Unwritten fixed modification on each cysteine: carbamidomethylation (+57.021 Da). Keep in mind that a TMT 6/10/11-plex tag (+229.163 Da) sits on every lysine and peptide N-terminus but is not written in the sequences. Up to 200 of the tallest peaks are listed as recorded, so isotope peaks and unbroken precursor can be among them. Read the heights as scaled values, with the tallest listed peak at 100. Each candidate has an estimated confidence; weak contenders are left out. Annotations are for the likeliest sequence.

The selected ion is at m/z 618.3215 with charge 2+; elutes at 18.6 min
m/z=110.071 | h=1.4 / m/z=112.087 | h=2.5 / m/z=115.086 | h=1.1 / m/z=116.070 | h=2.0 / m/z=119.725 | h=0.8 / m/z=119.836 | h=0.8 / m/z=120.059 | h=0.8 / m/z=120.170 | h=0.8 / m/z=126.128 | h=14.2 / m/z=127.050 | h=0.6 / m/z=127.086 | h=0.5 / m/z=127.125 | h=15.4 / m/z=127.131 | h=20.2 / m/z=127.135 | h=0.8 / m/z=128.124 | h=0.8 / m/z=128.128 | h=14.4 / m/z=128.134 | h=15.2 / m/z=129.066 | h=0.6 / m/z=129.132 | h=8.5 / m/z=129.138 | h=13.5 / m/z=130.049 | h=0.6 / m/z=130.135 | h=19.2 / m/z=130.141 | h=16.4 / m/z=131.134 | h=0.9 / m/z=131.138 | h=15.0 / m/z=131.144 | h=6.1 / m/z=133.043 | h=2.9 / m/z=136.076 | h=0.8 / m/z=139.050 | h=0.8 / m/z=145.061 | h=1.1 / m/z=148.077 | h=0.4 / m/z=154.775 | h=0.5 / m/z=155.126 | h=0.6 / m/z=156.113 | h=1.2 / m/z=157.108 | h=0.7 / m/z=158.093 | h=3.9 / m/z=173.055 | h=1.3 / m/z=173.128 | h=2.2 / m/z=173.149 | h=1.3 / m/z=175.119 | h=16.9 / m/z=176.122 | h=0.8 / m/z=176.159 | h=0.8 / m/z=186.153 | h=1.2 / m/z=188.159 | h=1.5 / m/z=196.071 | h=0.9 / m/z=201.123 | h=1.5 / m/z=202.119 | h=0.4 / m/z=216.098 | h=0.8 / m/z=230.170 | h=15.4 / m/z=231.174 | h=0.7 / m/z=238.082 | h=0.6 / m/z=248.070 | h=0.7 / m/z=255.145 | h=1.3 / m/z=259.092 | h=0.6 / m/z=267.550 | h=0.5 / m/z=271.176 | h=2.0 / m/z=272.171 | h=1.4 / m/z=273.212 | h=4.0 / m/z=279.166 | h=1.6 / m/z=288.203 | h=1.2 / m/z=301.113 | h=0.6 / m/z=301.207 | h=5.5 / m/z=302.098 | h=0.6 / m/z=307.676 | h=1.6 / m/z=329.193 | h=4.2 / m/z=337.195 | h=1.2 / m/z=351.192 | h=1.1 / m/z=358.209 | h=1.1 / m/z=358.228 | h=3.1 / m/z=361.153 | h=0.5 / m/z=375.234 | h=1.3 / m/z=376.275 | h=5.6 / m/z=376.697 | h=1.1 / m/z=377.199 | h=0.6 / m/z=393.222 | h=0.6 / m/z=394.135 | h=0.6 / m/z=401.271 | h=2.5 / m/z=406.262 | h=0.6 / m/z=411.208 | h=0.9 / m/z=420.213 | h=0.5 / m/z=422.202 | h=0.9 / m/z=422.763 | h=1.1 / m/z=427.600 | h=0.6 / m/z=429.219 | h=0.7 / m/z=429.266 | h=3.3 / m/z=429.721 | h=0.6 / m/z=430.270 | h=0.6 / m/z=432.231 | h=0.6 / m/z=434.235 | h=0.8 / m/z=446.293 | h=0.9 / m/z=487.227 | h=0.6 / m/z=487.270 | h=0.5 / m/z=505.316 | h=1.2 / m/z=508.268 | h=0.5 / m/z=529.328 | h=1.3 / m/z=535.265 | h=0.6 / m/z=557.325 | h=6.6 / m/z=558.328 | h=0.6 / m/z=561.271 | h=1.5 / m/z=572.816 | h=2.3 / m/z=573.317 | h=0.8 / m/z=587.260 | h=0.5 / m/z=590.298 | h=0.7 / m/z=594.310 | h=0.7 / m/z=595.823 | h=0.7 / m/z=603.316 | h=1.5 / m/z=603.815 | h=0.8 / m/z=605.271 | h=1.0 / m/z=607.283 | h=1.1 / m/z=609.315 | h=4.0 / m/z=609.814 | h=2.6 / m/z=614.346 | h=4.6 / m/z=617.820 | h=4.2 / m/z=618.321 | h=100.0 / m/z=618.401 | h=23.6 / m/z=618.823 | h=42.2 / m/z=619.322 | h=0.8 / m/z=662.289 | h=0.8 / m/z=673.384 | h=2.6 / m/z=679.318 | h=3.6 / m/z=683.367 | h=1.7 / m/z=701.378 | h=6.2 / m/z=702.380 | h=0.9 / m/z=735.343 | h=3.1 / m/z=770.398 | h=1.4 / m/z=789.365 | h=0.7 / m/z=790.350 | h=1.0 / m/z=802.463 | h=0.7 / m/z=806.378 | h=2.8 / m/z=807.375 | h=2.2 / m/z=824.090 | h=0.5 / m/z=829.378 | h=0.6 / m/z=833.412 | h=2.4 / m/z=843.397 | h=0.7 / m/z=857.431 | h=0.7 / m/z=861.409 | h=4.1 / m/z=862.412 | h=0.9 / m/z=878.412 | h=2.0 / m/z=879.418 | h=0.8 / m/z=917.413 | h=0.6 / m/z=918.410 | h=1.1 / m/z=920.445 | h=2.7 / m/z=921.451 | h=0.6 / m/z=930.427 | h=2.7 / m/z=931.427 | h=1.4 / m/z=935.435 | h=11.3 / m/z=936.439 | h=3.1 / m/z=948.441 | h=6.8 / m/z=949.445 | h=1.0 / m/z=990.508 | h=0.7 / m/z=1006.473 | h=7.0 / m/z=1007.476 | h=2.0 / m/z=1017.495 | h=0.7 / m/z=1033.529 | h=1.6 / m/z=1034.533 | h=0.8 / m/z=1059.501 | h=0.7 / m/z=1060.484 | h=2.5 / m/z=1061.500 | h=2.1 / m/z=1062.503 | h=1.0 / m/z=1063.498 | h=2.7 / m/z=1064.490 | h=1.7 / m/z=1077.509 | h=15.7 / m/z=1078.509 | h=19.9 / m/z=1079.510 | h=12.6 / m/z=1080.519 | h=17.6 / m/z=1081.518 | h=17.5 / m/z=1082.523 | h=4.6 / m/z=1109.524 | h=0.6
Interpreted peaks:
prec++	618.321
prec++ iso1	618.823
reporter ion	127.131
reporter ion	130.135
y1	175.119
reporter ion	130.141
reporter ion	127.125
cleaved tag	230.170
reporter ion	128.134
reporter ion	131.138
reporter ion	128.128
reporter ion	126.128
reporter ion	129.138
y9	935.435
reporter ion	129.132
b8	948.441
b4	557.325
b6	701.378
reporter ion	131.144
b1	301.207
b5	614.346
b7	861.409
prec-H2O++	609.315
a1	273.212
y1-NH3	158.093
y6	679.318
b3	429.266
y9 iso1	936.439
b2	358.228
immonium C(cam)	133.043
b8-H2O	930.427
a8	920.445
prec-H2O++ iso1	609.814
a6	673.384
immonium R-NH3	112.087
a3	401.271
a7	833.412
y8	878.412
y2-NH3	271.176
b6-H2O	683.367
b8-H2O iso1	931.427
y3	375.234
a4	529.328
y2	288.203
y9-NH3	918.410
y3-NH3	358.209
b8 iso1	949.445
y7-NH3	790.350
y5-NH3	605.271
b6 iso1	702.380
reporter ion	131.134
b7 iso1	862.412
reporter ion	128.124
reporter ion	127.135
prec++ iso2	619.322
y8 iso1	879.418
y1 iso1	176.122
y6-NH3	662.289
y1-H2O	157.108
b7-H2O	843.397
y7-H2O	789.365
cleaved tag iso1	231.174
a8 iso1	921.451
y4	535.265
b3 iso1	430.270
b4 iso1	558.328
int. CSL	361.153
Candidate peptides:
  AGAQGSCSLR, 99%
Modified residues: only the fixed ones | Share of listed intensity explained: 67% | Cleavages seen: 9 of 9 | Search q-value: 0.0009 | Taxon: Mus musculus | Specificity: one end was not made by the enzyme | Order not fixed by the main ion series: none

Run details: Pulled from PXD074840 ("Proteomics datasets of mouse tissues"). Organism of origin: Mus musculus. Sample conditions: strain: C57BL/6N; sex: male and female mixed in TMT set. The peptides result from digestion with trypsin. Tandem mass spectra were obtained on Orbitrap Exploris 240 by means of HCD fragmentation.